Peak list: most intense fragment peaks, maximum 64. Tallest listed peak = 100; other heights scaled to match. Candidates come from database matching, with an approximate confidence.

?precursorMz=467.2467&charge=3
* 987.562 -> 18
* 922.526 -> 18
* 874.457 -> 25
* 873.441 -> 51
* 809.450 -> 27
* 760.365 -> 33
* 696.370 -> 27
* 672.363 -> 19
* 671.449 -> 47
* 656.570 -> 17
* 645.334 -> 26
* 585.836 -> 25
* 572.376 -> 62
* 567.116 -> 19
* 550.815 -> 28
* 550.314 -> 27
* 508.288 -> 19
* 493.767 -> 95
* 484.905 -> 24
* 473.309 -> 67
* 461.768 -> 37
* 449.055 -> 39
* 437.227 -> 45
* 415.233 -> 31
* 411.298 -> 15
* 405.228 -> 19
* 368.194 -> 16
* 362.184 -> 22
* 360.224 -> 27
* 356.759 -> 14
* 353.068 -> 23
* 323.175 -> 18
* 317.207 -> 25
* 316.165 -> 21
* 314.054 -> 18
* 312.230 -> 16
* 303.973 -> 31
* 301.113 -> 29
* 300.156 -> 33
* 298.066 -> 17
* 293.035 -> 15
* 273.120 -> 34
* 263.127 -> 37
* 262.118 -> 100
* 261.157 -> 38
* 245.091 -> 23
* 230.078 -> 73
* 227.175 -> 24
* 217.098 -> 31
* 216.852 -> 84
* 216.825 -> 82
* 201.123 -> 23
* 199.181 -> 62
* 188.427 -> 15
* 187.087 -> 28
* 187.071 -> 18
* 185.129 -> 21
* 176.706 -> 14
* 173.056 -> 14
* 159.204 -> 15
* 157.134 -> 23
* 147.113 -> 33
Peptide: GGDALLLDHTLM(+15.99)K, 99%
Modified residues: oxidation on M12
Theoretical neutral mass: 1398.7177 Da
Precursor mass error: +0.4 ppm
Intensity explained: 35%
Bond coverage: 8 of 12
Protein: Kynurenine/alpha-aminoadipate aminotransferase, mitochondrial isoform X1 (aadat, A0AC58G314)
Location: 57-69
Protein's organism: Danio rerio
Measured neutral mass: 1398.718 Da
Ions assigned: y1 (147.113); y4 (508.288); y5 (645.334); y5++ (323.175); y6 (760.365); y7 (873.441); y7++ (437.227); y8++ (493.767); y9++ (550.314); y10++ (585.836); b3 (230.078); b4 (301.113); y6-CH4SO (696.370); y7-CH4SO (809.450); y7-CH4SO++ (405.228); b9-H2O (874.457); a4 (273.120); internal-DAL (300.156); internal-ALLL (411.298); y9++ iso1 (550.815)

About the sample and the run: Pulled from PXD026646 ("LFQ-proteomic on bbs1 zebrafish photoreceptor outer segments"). Biological source: Danio rerio. Outer segments isolated from dissected retinae, sucrose gradient enrichment, iST kit digestion (trypsin), iRT spike-in; nanoLC C18 (M-Class) on Q Exactive HF-X, DDA top20 HCD, label-free quantification. Experimental condition: material: photoreceptor outer segments (retina); genotype: wild type sibling; time: adult, 5 months; extract: sucrose gradient enriched outer segments. Digestion enzyme: trypsin. Fragmentation used: HCD.